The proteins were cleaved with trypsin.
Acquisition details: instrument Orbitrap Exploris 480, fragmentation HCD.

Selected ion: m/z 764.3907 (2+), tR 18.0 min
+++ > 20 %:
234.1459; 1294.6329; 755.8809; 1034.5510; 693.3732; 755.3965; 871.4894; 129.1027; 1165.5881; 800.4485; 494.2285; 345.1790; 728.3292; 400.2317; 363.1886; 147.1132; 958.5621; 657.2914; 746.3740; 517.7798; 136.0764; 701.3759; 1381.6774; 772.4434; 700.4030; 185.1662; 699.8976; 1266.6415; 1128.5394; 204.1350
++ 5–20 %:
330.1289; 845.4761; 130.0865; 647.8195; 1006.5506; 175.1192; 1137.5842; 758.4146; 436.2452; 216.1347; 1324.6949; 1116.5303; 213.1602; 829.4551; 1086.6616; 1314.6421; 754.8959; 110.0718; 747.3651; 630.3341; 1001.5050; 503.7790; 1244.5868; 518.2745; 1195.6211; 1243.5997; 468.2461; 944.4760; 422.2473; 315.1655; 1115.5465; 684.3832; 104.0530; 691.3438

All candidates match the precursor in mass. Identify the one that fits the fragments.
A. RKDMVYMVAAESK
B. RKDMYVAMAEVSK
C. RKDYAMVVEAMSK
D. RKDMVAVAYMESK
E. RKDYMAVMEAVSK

D, namely RKDMVAVAYMESK.

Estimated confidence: 99%
Ions assigned: 104.0530 (immonium M); 129.1027 (y1-18); 130.0865 (y1-17); 136.0764 (immonium Y); 147.1132 (y1); 216.1347 (y2-18); 234.1459 (y2); 345.1790 (y3-18); 363.1886 (y3); 400.2317 (b3); 436.2452 (b8^2); 494.2285 (y4); 517.7798 (b9^2); 630.3341 (b5); 647.8195 (b11^2); 657.2914 (y5); 691.3438 (b12^2); 701.3759 (b6); 728.3292 (y6); 755.8809 (precursor-17^2); 800.4485 (b7); 871.4894 (b8); 1006.5506 (a9); 1034.5510 (b9); 1128.5394 (y10); 1165.5881 (b10); 1266.6415 (a11); 1294.6329 (b11); 1381.6774 (b12)